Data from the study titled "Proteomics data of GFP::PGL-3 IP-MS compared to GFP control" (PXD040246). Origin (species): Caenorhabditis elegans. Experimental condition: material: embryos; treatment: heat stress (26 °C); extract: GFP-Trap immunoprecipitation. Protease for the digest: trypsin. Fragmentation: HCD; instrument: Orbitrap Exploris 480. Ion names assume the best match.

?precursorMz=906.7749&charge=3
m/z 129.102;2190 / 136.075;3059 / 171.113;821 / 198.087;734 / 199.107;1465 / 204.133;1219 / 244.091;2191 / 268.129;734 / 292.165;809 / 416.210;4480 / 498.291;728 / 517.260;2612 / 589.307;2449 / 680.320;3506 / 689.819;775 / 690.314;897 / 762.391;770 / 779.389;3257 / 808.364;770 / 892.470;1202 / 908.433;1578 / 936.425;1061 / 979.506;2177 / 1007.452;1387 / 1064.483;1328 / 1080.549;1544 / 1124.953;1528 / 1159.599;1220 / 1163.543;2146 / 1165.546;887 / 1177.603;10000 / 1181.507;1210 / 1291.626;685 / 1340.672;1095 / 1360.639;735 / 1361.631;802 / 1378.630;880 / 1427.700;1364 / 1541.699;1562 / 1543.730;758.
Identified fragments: [(1177.603, "y11"), (416.210, "y4"), (779.389, "y7"), (136.075, "Y immonium"), (517.260, "y5"), (589.307, "y11++"), (129.102, "y1-H2O"), (979.506, "y9"), (1163.543, "b10"), (1541.699, "b13"), (1080.549, "y10"), (199.107, "int PT"), (1007.452, "b8"), (1427.700, "y13"), (1064.483, "b9"), (1159.599, "y11-H2O"), (204.133, "y2"), (892.470, "y8"), (1340.672, "y12"), (936.425, "b7"), (690.314, "b12++ 13C"), (1378.630, "b12"), (171.113, "int PT-CO"), (292.165, "b2"), (1361.631, "b12-NH3"), (689.819, "b12++"), (808.364, "b6"), (1360.639, "b12-H2O"), (498.291, "int PTSIV"), (1291.626, "b11")]
Candidate sequences:
#1 YKDLC[+57.0215]QQAGVQSYPTSIVYTPDGK (confidence 99%)
Elemental formula: C120H184N30O40S
Error: +0.8 ppm
Share of listed intensity explained: 80%
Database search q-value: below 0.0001
Observed mass: 2717.303 Da
Order taken from the database: Y1-K2, D3-Q6, V18-Y19, P21-D22, G23-K24